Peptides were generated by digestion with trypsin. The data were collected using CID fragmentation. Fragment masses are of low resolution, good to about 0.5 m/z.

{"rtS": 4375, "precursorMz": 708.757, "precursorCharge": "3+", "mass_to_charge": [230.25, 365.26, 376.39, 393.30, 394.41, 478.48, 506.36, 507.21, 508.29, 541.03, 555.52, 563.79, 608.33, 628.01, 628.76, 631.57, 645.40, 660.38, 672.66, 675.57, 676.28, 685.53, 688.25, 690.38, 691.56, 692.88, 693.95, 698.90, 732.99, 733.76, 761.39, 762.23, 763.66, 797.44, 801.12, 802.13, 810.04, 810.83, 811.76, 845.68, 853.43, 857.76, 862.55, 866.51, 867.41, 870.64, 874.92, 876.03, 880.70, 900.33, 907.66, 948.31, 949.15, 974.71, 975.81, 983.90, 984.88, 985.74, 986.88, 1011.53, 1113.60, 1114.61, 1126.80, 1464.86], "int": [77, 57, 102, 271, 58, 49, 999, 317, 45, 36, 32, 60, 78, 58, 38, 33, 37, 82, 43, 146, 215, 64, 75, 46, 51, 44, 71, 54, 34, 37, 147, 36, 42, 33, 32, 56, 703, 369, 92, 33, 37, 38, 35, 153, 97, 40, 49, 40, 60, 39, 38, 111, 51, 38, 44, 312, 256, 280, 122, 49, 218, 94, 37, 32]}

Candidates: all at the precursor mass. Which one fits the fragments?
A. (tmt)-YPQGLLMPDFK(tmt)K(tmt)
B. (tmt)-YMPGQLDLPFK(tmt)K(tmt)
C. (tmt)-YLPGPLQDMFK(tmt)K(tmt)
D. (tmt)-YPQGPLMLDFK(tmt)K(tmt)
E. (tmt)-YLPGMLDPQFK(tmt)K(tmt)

(tmt)-YLPGPLQDMFK(tmt)K(tmt), option C. How many b and y ions match? 7 for A, 8 for B, 18 for C, 7 for D and 12 for E.

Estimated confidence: high
Fragment matches:
376.39: y1
880.70: y3
1126.80: y5
628.01: y6++
1464.86: y8
732.99: y8++
761.39: y9++
810.04: y10++
393.30: b1
506.36: b2
660.38: b4
870.64: b6
1113.60: b8
675.57: y7-H2O++
365.26: a1
394.41: b1 isotope
507.21: b2 isotope
1114.61: b8 isotope